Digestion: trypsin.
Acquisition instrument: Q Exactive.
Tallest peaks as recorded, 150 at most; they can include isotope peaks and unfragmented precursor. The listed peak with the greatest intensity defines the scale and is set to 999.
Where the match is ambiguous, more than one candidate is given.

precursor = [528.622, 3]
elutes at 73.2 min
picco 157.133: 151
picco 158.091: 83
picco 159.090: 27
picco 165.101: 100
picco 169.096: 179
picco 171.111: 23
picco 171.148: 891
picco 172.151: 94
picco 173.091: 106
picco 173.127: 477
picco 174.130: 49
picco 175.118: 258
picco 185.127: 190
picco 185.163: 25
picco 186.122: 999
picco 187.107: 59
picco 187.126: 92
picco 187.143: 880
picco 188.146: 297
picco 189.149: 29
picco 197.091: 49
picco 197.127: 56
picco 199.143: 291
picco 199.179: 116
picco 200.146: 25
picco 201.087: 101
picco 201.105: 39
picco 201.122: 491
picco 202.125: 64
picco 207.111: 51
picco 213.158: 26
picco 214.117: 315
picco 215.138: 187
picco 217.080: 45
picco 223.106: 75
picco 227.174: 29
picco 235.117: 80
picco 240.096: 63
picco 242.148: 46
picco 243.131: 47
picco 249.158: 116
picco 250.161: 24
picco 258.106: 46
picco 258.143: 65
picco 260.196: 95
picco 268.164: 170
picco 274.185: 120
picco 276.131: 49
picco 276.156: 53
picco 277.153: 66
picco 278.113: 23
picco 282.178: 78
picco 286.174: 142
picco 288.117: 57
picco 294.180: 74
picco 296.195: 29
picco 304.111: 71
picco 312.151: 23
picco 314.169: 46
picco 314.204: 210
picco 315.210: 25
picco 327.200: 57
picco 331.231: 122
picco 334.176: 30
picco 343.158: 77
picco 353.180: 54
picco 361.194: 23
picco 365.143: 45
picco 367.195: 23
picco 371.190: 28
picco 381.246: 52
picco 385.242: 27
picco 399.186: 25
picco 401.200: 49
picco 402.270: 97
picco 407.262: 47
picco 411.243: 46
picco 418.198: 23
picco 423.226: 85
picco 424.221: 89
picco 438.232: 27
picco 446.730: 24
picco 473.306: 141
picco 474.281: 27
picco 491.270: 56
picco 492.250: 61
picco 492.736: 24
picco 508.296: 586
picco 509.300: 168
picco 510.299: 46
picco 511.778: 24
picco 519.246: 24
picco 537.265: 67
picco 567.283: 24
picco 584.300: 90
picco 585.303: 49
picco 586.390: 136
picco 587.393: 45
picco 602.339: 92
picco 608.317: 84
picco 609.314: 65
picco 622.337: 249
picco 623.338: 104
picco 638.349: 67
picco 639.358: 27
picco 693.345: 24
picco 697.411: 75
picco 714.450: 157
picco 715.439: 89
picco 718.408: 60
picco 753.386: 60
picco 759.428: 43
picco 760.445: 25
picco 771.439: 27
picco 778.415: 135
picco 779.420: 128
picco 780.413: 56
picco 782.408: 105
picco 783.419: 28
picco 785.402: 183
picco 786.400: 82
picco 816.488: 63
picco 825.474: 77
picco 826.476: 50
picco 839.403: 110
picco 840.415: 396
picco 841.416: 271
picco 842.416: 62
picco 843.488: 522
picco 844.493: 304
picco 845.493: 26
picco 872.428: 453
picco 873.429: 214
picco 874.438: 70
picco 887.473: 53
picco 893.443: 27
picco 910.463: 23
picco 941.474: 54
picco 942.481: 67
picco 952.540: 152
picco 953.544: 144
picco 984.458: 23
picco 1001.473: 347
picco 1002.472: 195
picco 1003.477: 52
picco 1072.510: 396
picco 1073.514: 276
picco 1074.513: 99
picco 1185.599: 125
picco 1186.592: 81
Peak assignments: 171.15 (a(2)), 508.30 (y(4)), 872.43 (y(7)), 1072.51 (y(9)), 1001.47 (y(8)), 199.14 (b(2)), 1073.51 (y(9) 13C), 175.12 (y(1)), 622.34 (y(5)), 873.43 (y(7) 13C), 314.20 (SLL internal), 1002.47 (y(8) 13C), 785.40 (y(6)), 268.16 (b(3)-H2O), 509.30 (y(4) 13C), 286.17 (b(3)), 1185.60 (y(10)), 274.19 (y(2)), 623.34 (y(5) 13C), 1074.51 (y(9) 13C2), 172.15 (a(2) 13C), 584.30 (y(10)-H2O 2+), 158.09 (y(1)-NH3), 786.40 (y(6) 13C), 874.44 (y(7) 13C2), 288.12 (AES internal), 491.27 (y(4)-NH3), 381.25 (b(4)-H2O), 1003.48 (y(8) 13C2), 401.20 (LAES internal), 510.30 (y(4) 13C2), 314.17 (LAE internal), 411.24 (y(3)), 365.14 (SYN internal), 296.20 (SLL-H2O internal), 385.24 (SLLA internal), 200.15 (b(2) 13C), 315.21 (SLL internal 13C)
Assignment: VVSLLAESYNPHVR
Probability: 0.99
PTMs: none
Formula: C71H114N20O21
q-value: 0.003
Neutral mass: 1582.844 Da